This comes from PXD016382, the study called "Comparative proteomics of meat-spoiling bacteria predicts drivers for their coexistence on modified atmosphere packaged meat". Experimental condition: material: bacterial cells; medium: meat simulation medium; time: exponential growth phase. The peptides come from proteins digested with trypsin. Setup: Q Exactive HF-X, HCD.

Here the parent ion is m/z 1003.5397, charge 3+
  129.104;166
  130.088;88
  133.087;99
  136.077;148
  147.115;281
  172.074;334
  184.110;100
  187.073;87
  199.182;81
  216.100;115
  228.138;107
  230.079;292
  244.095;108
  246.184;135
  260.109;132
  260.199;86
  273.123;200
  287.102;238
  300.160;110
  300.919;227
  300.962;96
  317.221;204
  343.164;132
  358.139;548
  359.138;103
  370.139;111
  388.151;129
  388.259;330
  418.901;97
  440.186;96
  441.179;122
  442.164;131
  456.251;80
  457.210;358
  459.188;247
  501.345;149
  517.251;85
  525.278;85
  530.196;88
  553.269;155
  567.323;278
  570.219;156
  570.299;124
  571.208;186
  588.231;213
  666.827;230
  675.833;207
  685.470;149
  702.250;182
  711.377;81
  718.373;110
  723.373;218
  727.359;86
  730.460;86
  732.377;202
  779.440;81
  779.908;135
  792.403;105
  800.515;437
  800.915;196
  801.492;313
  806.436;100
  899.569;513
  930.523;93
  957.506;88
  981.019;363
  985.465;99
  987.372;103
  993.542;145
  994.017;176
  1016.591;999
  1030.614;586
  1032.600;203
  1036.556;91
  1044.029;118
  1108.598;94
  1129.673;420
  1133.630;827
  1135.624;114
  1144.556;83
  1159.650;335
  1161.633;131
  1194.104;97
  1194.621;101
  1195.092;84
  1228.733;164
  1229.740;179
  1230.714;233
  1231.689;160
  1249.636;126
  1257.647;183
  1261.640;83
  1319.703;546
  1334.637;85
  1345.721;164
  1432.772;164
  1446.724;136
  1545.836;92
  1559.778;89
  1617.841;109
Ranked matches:
1) QMVEAGLANHIDALLIGEPSGIQLDYIK: 90%
Chemical formula: C134H218N34O42S
Precursor error: +9.4 ppm
Cleavages seen: 10 of 27
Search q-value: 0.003
Protein's organism: Leuconostoc gelidum
Stretches of unproven order: Q1-M2, V3-A13, G17-E18, S20-I22, Q23-Y26
What each peak is:
| m/z | ion |
|---|---|
| 147.12 | y(1) |
| 260.20 | y(2) |
| 779.44 | y(6) |
| 1036.56 | y(9) |
| 1133.63 | y(10) |
| 567.32 | y(10)(2+) |
| 1319.70 | y(12) |
| 1432.77 | y(13) |
| 1545.84 | y(14) |
| 260.11 | b(2) |
| 675.83 | b(13)(2+) |
| 732.38 | b(14)(2+) |
| 129.10 | y(1)-18 |
| 130.09 | y(1)-17 |
| 517.25 | b(10)-18(2+) |
| 666.83 | b(13)-18(2+) |
| 1446.72 | b(14)-17 |
| 723.37 | b(14)-18(2+) |
| 1559.78 | b(15)-17 |
| 779.91 | b(15)-18(2+) |
| 300.16 | internal-VEA |
| 136.08 | immonium Y |